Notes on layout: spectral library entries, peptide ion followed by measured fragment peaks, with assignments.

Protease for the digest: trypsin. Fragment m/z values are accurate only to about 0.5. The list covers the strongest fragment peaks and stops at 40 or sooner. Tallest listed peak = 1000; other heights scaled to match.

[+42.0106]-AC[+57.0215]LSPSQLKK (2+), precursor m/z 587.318
#1 246.11;79 (a2)
#2 274.02;500 (b2)
#3 288.17;88
#4 296.08;148
#5 361.14;127
#6 373.01;81
#7 377.76;97
#8 387.09;224 (b3)
#9 388.18;89
#10 426.81;169
#11 441.96;85
#12 450.73;97 (y8++)
#13 458.21;79
#14 474.18;201 (b4)
#15 522.30;254
#16 530.92;774 (y9++)
#17 565.98;352
#18 568.30;145
#19 569.39;358
#20 572.63;161
#21 575.81;144
#22 577.95;1000 (p-H2O++)
#23 579.00;179
#24 644.88;95
#25 676.96;126
#26 678.51;106
#27 700.45;911 (y6)
#28 701.41;261 (y6 M+1)
#29 702.74;166
#30 743.43;210
#31 754.34;93
#32 758.70;730
#33 772.54;105
#34 773.42;243
#35 787.46;959 (y7)
#36 788.45;268 (y7 M+1)
#37 887.51;79
#38 899.43;99 (b8)
#39 900.53;324 (y8)
#40 901.53;115 (y8 M+1)
Assignment confidence: near certain, 99%